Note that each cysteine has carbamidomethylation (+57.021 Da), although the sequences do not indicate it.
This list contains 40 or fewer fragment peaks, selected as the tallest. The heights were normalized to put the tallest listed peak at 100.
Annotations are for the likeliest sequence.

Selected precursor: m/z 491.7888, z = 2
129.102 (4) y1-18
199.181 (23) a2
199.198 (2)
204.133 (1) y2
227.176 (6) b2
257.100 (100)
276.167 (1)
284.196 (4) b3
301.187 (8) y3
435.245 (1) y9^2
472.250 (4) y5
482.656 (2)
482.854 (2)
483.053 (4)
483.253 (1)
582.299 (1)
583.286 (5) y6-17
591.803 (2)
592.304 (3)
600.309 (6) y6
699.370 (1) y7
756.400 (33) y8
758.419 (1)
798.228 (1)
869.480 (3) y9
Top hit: IIGVQGNPGK
Conf.: firm, 99%
Mods: none | Elemental formula: C43H75N13O13 | Calculated mass: 981.5607 Da | Protein: Lysine--tRNA ligase (KARS1, Q15046) | Location: 181-190 | Species: Homo sapiens | Neutral mass: 981.563 Da

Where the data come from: Biological source: Homo sapiens. Fragmented using HCD.